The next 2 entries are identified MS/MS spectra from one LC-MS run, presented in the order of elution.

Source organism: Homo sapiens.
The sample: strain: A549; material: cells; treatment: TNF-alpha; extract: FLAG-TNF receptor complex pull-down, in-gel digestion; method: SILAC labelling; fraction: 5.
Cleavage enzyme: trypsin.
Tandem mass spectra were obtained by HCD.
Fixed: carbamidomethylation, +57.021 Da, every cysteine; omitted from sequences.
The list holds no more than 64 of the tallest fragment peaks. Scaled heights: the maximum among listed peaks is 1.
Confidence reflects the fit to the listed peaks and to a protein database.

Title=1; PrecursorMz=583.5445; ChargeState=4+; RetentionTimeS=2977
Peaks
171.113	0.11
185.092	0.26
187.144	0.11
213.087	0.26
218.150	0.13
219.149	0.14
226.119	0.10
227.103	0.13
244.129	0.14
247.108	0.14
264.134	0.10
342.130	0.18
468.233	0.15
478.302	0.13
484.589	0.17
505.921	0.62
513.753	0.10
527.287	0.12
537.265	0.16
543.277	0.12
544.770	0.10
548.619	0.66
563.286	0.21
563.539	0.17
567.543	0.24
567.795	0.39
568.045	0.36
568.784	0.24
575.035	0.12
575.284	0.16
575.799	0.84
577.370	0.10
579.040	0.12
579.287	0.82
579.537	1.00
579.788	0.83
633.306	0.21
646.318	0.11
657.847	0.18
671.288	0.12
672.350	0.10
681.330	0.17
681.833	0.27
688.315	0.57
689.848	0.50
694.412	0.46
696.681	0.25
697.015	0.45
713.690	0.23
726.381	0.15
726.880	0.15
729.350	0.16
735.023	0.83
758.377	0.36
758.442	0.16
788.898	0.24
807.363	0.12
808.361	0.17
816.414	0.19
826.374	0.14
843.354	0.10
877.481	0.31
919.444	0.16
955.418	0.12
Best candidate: KDSELDKHLESRVEEIM[Oxidation]EK 0.90
Share of listed intensity explained: 61%
What each peak is:
* 226.119 = b2-18
* 227.103 = b2-17
* 244.129 = b2
* 468.233 = b8-18^2+
* 505.921 = y12^3+
* 548.619 = y13^3+
* 567.543 = prec-64^4+
* 567.795 = prec-64^4+ 13C
* 568.045 = prec-64^4+ 13C2
* 568.784 = y9^2+
* 579.040 = prec-18^4+
* 579.287 = prec-17^4+
* 579.537 = prec-17^4+ 13C
* 579.788 = prec-17^4+ 13C2
* 633.306 = y10^2+
* 657.847 = y11-64^2+
* 671.288 = b6-17
* 681.330 = y11-17^2+
* 681.833 = y11-17^2+ 13C
* 688.315 = b6
* 689.848 = y11^2+
* 696.681 = y17^3+
* 697.015 = y17^3+ 13C
* 726.381 = y12-64^2+
* 726.880 = y12-64^2+ 13C
* 735.023 = y18^3+
* 758.377 = y12^2+
* 816.414 = b7

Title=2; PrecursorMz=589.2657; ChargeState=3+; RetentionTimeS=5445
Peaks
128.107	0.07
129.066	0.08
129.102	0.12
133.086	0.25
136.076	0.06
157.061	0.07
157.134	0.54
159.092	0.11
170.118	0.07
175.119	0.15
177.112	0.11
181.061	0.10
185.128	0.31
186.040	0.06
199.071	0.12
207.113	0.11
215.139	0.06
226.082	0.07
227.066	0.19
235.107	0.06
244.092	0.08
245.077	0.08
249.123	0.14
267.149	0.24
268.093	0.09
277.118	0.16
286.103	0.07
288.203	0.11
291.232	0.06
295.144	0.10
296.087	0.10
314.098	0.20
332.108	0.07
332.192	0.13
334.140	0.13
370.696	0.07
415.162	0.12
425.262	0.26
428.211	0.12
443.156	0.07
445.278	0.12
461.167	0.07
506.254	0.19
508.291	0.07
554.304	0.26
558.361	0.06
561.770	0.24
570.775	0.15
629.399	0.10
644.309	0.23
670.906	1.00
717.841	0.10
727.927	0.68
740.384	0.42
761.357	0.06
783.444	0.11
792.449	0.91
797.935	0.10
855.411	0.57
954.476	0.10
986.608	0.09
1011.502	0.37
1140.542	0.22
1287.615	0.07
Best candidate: [Carbamyl]-SNSFFEGVDWEHIR 0.90
Share of listed intensity explained: 34%
What each peak is:
* 159.092 = imm W
* 175.119 = y1
* 288.203 = y2
* 334.140 = internal FEG
* 370.696 = y5^2+
* 425.262 = y3
* 428.211 = y6^2+
* 506.254 = y8^2+
* 554.304 = y4
* 561.770 = y9-18^2+
* 570.775 = y9^2+
* 644.309 = y10^2+
* 717.841 = y11^2+
* 740.384 = y5
* 761.357 = y12^2+
* 855.411 = y6
* 954.476 = y7
* 1011.502 = y8
* 1140.542 = y9
* 1287.615 = y10